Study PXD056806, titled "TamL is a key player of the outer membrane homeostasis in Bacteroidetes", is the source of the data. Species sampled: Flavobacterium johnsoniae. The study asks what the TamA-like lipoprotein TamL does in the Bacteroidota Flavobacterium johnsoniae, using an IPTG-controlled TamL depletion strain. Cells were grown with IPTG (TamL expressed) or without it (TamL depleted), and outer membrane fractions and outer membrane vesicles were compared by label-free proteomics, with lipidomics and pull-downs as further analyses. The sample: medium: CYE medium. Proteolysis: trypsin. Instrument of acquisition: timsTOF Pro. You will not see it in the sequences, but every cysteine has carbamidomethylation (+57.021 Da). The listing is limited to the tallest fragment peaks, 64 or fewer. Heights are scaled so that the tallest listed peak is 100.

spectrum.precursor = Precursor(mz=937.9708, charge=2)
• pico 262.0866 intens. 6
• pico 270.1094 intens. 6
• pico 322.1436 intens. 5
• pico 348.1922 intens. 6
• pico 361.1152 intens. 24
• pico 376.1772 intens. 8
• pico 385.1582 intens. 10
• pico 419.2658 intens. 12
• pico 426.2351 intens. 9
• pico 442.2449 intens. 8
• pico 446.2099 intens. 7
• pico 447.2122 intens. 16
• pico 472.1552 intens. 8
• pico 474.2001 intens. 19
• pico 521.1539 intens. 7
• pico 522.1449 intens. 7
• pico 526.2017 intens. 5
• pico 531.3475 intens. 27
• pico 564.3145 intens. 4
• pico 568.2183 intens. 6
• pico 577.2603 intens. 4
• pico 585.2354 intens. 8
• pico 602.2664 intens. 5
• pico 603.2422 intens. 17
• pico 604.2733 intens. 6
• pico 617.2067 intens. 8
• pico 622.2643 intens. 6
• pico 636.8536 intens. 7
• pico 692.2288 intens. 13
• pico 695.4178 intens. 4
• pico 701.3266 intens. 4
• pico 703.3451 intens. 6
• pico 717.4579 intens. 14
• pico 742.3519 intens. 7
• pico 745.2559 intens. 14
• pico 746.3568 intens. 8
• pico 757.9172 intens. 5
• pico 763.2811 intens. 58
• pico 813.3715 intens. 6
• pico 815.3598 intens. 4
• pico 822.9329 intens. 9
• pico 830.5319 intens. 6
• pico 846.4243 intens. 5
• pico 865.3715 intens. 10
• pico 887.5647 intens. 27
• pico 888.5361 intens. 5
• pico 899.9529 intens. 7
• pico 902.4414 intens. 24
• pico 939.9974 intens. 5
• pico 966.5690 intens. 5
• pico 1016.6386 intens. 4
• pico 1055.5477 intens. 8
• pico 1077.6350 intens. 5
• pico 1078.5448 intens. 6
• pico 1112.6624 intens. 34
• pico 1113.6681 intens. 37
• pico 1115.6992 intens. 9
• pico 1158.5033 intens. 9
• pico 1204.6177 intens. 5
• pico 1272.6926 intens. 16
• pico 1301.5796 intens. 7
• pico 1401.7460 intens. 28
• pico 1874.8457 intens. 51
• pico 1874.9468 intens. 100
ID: ACEIECPQGISVLSIAK, probability 99%
Formula: C79H135N21O27S2
Mass error: -0.4 ppm
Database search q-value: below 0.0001
From protein: Succinate dehydrogenase / fumarate reductase iron-sulfur subunit (SAMN05444388_104259, A0A1M6UT79)
Organism: Flavobacterium johnsoniae
Precursor neutral mass: 1873.927 Da
Residues whose order the peaks leave open: C2-E3, P7-Q8, S11-V12, L13-K17
Peak identities: 361.1152: b3 | 474.2001: b4 | 531.3475: y5 | 585.2354: b5-H2O | 603.2422: b5 | 636.8536: y12++ | 717.4579: y7 | 745.2559: b6-H2O | 757.9172: y14++ | 763.2811: b6 | 830.5319: y8 | 887.5647: y9 | 902.4414: y16++ | 1112.6624: y11 | 1113.6681: y11 13C | 1158.5033: b10 | 1272.6926: y12 | 1401.7460: y13